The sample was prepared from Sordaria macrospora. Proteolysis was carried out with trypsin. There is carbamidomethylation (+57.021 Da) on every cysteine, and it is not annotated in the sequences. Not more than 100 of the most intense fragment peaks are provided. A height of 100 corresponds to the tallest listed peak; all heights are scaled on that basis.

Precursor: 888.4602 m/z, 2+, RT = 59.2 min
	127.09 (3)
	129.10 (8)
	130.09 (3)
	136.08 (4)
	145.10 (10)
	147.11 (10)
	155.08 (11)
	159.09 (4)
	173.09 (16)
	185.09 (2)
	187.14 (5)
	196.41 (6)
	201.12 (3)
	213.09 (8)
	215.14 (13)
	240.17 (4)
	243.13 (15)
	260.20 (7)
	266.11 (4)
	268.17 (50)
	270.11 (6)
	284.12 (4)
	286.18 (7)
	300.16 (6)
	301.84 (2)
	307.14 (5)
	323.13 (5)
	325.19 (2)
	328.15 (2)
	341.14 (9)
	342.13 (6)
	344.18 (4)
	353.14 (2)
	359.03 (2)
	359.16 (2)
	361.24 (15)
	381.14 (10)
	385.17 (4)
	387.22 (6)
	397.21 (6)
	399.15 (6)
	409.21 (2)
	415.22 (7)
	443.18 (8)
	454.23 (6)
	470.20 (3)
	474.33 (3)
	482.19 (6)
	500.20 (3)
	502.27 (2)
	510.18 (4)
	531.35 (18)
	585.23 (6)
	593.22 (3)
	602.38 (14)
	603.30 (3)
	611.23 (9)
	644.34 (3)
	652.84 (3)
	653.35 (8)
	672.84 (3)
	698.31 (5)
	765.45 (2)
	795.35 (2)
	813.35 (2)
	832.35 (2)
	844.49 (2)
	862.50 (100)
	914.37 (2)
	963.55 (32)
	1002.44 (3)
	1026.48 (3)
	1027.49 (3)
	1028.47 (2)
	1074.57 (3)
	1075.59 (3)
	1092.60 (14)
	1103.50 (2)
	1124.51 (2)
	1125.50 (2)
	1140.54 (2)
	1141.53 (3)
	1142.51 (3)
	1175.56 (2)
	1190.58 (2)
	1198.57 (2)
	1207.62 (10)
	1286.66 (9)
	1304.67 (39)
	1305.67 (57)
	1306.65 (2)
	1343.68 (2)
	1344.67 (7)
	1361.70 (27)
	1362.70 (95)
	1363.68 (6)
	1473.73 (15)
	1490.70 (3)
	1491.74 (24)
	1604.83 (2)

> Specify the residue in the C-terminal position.
That is lysine (K).

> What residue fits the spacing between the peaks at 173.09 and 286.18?
Peak-to-peak difference 113.09; matches leucine or isoleucine (L/I), residue mass 113.08.

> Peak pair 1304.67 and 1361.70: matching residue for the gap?
The spacing comes out at 57.03. That corresponds to glycine (G), residue mass 57.02.

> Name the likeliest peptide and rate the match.
1. ATIEGPDETPYAGLTLK: confident, 99%

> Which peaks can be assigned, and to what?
{"862.50": "y8", "1305.67": "y12 iso1", "268.17": "b3-H2O", "1304.67": "y12", "963.55": "y9", "1361.70": "y13", "531.35": "y5", "173.09": "b2", "243.13": "int. IE", "1473.73": "y14-NH3", "361.24": "y3", "602.38": "y6", "1092.60": "y10", "215.14": "int. TI", "155.08": "b2-H2O", "145.10": "a2", "1207.62": "y11", "147.11": "y1", "1286.66": "y12-H2O", "213.09": "int. PD", "443.18": "int. PDET", "129.10": "y1-H2O", "415.22": "b4", "286.18": "b3", "260.20": "y2", "1344.67": "y13-NH3", "300.16": "int. IEG", "454.23": "b5-H2O", "399.15": "int. EGPD", "387.22": "a4", "270.11": "int. GPD", "397.21": "b4-H2O", "342.13": "int. PDE", "187.14": "int. TI-CO", "266.11": "int. EGP-H2O", "136.08": "Y immonium", "284.12": "int. EGP", "344.18": "int. TIE", "130.09": "y1-NH3", "1074.57": "y10-H2O", "672.84": "y13-NH3++", "652.84": "y12++", "474.33": "y4", "813.35": "b8", "1343.68": "y13-H2O", "502.27": "int. PYAGL", "844.49": "y8-H2O", "328.15": "int. ETP", "185.09": "int. PD-CO", "1190.58": "y11-NH3", "795.35": "b8-H2O", "765.45": "y7"}

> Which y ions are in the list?
y1, y2, y3, y4, y5, y6, y7, y8, y9, y10, y11, y12 and y13.

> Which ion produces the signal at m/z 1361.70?
m/z: 1361.70 | Ion: y13 | Description: the last 13 residues (GPDETPYAGLTLK), charge 1+